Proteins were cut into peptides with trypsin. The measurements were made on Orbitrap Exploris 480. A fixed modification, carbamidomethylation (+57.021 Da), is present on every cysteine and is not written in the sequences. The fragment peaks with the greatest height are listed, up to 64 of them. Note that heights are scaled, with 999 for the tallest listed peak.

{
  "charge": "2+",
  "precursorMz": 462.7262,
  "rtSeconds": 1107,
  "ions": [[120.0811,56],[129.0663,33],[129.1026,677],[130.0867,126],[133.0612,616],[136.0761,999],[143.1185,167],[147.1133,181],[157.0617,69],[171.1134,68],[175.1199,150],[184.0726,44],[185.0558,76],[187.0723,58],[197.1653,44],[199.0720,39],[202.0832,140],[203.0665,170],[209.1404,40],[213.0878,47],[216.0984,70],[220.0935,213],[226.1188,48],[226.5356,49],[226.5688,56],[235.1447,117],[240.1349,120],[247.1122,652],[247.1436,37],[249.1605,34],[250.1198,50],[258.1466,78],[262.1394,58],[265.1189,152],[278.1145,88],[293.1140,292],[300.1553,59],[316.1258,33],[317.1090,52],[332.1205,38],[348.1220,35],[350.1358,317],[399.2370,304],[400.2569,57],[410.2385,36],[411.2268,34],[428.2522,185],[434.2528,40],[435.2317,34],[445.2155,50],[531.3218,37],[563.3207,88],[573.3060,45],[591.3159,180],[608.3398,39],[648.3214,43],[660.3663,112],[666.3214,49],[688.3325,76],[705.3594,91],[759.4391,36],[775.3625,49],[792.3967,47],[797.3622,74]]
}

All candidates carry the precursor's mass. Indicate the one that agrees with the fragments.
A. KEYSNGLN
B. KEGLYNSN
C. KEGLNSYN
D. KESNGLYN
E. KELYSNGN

B (KEGLYNSN). Matching b and y ions: 3 for A, 7 for B, 4 for C, 3 for D and 3 for E.

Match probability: 99%
Assigned peaks: y1+ at 133.0612 | y2+ at 220.0935 | b2+ at 258.1466 | b4+ at 428.2522 | b5+ at 591.3159 | b6+ at 705.3594 | b7+ at 792.3967 | y2-H2O+ at 202.0832 | y2-NH3+ at 203.0665 | y3-H2O+ at 316.1258 | y3-NH3+ at 317.1090 | b2-H2O+ at 240.1349 | b4-H2O+ at 410.2385 | b4-NH3+ at 411.2268 | b5-H2O+ at 573.3060 | b6-NH3+ at 688.3325 | b7-NH3+ at 775.3625 | a4+ at 400.2569 | a5+ at 563.3207 | int(EGL) at 300.1553 | imm. Y at 136.0761